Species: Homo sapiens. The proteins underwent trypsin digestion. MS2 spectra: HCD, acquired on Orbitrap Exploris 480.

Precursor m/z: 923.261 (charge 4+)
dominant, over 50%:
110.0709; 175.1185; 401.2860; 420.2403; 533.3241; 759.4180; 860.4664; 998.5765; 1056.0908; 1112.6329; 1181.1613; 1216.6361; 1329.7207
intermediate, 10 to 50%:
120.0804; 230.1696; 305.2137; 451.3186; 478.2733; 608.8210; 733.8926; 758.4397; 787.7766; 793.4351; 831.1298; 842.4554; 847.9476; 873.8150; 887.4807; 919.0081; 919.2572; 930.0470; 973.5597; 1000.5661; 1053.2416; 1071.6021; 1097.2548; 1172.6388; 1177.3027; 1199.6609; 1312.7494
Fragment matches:
  175.1185 y1
  401.2860 y3
  758.4397 y6
  887.4807 y7
  1000.5661 y8
  1071.6021 y9
  1199.6609 y10
  1312.7494 y11
  930.0470 y13(2+)
  998.5765 y14(2+)
  1056.0908 y15(2+)
  1112.6329 y16(2+)
  1181.1613 y17(2+)
  787.7766 y17(3+)
  1053.2416 y24(3+)
  420.2403 b1
  533.3241 b2
  759.4180 b4
  860.4664 b5
  1216.6361 b8
  1329.7207 b9
  733.8926 b10(2+)
  847.9476 b12(2+)
  793.4351 b15(3+)
  831.1298 b16(3+)
  873.8150 b17(3+)
  1097.2548 b23(3+)
  1172.6388 b25(3+)
  842.4554 b5-H2O
  919.0081 precursor-NH3(4+)
  110.0709 imm H
  305.2137 intact tag
  919.2572 precursor-NH3(4+) iso1
Candidate: [TMTpro]-DLPETLNELHLDHNK[TMTpro]IQAIELEDLLR (0.99)
Modifications: a TMTpro tag on the N-terminus and a TMTpro tag on K15 | Formula: C151[13C]14H271N39[15N]4O51 | Calculated mass: 3689.0285 Da | Matched intensity: 88% | Protein: Biglycan (BGN, P21810) | Protein positions: 226-251 | Neutral mass: 3689.015 Da | Residues the ladder does not order: P3-E4, L6-E8, N14-K15, L21-D23